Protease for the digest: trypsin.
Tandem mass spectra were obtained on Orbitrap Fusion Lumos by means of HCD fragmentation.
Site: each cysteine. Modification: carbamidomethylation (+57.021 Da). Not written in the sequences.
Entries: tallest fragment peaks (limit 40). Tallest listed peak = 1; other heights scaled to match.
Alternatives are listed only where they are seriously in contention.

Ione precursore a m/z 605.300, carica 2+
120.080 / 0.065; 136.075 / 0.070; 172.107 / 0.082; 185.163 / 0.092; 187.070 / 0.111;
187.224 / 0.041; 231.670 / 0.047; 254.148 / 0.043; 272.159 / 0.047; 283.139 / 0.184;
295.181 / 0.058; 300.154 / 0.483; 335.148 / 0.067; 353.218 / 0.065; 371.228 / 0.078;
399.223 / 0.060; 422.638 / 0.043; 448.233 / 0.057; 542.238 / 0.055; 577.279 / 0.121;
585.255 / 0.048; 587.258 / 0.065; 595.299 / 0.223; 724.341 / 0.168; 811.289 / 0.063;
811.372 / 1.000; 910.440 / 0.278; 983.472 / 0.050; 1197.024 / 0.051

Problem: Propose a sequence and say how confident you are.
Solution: ADLVSEFICR - secure

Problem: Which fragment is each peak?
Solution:
y6 811.372
b3 300.154
y7 910.440
y4 595.299
y5 724.341
b2 187.070
a4 371.228
y2 335.148
imm. F 120.080
b4 399.223
y3 448.233
a3 272.159

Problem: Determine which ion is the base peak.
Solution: Identity of m/z 811.372: y6 - the last 6 residues (SEFICR), charge 1+.